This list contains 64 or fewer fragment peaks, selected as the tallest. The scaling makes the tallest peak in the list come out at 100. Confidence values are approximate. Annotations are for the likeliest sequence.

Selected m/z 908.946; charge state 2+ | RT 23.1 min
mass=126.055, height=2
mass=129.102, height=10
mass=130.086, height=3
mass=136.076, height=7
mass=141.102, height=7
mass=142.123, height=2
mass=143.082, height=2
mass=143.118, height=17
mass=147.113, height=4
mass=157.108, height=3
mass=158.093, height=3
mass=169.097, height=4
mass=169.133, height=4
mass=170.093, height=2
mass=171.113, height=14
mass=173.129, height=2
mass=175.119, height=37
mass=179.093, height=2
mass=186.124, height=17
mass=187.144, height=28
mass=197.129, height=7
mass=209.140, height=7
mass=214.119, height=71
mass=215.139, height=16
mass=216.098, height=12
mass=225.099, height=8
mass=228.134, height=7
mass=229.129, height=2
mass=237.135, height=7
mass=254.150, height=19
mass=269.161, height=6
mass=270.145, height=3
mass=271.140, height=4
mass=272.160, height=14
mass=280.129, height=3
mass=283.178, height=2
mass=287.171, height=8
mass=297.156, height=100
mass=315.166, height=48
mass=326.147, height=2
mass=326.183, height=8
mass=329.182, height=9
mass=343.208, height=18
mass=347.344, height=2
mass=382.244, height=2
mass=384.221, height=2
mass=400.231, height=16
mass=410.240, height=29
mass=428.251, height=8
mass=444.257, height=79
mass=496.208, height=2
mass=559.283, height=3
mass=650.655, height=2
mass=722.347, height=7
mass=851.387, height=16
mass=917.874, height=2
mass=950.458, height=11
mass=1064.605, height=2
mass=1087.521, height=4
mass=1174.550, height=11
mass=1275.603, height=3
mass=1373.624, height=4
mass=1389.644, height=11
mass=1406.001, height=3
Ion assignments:
y1 +R	175.119
y3 +PA	343.208
y4 +T	444.257
y5 +D	559.283
y6 +Y	722.347
y7 +E	851.387
y8 +V	950.458
y9 +H	1087.521
y10 +S	1174.550
y11 +T	1275.603
y12 +N	1389.644
b2 +[Carbamyl]-GI	214.119
b3 +T	315.166
b4 +I	428.251
b12	1373.624
y1-H2O	157.108
y1-NH3	158.093
y2-NH3	229.129
y3-NH3	326.183
b3-H2O	297.156
b4-H2O	410.240
a2	186.124
a3	287.171
int PA-CO	141.102
int PA	169.097
int IT-CO	187.144
int IT-H2O	197.129
int HV-CO	209.140
int IT	215.139
int NT	216.098
int SH	225.099
int IN	228.134
int HV	237.135
int TPA	270.145
int TSH	326.147
int TIN	329.182
immonium Y	136.076
Candidate peptides:
* [Carbamyl]-GITINTSHVEYDTPAR [good, 90%]
Formula: C77H121N23O28
Explained intensity: 81%
Bond coverage: 13 of 15
Protein's organism: Vibrio anguillarum
Observed mass: 1815.877 Da

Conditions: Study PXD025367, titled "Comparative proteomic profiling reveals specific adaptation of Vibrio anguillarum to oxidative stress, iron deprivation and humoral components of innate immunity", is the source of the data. organism=Vibrio anguillarum. The proteins underwent trypsin digestion. The instrument was Q Exactive, and the fragmentation method was HCD.